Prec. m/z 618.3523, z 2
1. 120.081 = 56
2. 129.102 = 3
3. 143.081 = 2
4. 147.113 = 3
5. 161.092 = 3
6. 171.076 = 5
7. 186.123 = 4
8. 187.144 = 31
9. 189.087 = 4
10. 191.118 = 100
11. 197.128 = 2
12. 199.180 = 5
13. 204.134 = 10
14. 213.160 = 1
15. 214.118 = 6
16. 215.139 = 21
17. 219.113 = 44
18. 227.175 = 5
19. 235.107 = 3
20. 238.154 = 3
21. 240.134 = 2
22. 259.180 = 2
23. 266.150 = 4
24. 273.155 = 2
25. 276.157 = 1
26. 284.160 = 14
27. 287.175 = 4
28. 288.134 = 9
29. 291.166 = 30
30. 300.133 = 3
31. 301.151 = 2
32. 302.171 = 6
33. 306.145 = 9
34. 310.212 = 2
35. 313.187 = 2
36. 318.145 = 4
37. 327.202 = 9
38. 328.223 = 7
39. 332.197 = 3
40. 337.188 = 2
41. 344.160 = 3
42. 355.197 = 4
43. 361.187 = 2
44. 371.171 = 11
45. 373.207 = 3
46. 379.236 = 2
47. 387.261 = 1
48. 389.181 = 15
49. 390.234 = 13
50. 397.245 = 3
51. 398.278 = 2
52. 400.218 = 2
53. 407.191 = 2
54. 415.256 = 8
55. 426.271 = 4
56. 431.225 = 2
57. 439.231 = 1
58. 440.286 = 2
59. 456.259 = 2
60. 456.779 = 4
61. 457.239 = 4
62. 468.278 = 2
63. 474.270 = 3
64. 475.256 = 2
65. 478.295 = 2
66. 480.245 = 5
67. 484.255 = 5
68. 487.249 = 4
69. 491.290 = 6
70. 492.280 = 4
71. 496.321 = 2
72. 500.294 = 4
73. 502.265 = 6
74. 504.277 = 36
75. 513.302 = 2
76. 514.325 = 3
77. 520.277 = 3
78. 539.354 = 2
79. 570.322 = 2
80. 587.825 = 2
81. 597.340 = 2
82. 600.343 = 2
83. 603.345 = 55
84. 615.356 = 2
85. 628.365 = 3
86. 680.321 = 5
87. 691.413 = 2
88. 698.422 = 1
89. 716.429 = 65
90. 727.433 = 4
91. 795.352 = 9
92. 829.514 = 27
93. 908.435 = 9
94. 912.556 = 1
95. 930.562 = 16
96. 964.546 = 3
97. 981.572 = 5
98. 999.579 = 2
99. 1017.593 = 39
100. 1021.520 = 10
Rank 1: AFSTLLVNVSGK
Chance of being right: 99%
Mods: none; Formula: C56H94N14O17; Precursor error: -1.7 ppm; Explained intensity: 82%; Cleavages seen: 10 of 11; Order taken from the database: A1-F2
Fragment ions: a2 at 191.118, y7 at 716.429, F immonium at 120.081, y6 at 603.345, b2 at 219.113, y10 at 1017.593, y5 at 504.277, TL-CO internal at 187.144, y3 at 291.166, y8 at 829.514, TL internal at 215.139, y9 at 930.562, b4-H2O at 389.181, STL-H2O internal at 284.160, y4 at 390.234, y2 at 204.134, b3 at 306.145, b3-H2O at 288.134, LVN internal at 327.202, y8^2 at 415.256, TLL internal at 328.223, VN internal at 214.118, STL internal at 302.171, b5-H2O at 502.265, ST-H2O internal at 171.076, LL-CO internal at 199.180, LL internal at 227.175, y5-NH3 at 487.249, ST internal at 189.087, a5 at 492.280, y10-H2O^2 at 500.294, y2-H2O at 186.123, LVNV internal at 426.271, y9-H2O^2 at 456.779, y1-H2O at 129.102, FS internal at 235.107, y1 at 147.113, b5 at 520.277, y4-NH3 at 373.207, ST-CO internal at 161.092, LLVN internal at 440.286, VNV internal at 313.187, b4 at 407.191, VNVS internal at 400.218, y10-H2O at 999.579, NVS internal at 301.151, TL-H2O internal at 197.128, b6-H2O at 615.356, TLL-H2O internal at 310.212, y3-H2O at 273.155, y9-H2O at 912.556, LV internal at 213.160, y7-H2O at 698.422

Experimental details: The sample: run type: standard. Fragmentation method: HCD. These are synthetic peptides, not a digest.